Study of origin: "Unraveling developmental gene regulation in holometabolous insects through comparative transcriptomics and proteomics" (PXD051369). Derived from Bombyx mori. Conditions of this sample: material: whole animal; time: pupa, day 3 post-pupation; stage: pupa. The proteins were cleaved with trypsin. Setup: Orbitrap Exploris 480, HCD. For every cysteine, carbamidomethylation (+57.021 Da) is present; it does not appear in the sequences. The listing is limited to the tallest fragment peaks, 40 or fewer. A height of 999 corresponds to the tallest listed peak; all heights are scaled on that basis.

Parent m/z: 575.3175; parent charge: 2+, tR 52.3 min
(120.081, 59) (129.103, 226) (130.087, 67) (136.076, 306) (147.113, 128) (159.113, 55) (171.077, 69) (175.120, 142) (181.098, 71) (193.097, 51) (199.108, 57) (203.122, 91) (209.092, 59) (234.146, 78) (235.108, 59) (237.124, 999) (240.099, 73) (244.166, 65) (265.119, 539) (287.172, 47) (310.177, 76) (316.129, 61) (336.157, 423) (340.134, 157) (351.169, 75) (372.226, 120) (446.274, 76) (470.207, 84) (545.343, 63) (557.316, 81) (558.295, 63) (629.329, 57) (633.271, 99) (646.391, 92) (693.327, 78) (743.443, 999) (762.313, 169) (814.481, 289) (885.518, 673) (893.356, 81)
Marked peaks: 175.120 is y1, 446.274 is y4, 545.343 is y5, 646.391 is y6, 743.443 is y7, 372.226 is y7²⁺, 814.481 is y8, 885.518 is y9, 265.119 is b2, 336.157 is b3, 237.124 is a2, 181.098 is internal PT-H2O, 199.108 is internal PT, 235.108 is internal YA, 136.076 is immonium Y
Leading candidate: TYAAPTVVATR [0.99]
Elemental formula: C51H84N14O16
Calculated monoisotopic mass: 1148.6190 Da
Taxon: Bombyx mori
Neutral mass: 1148.620 Da
Order taken from the database: T1-Y2, V8-T10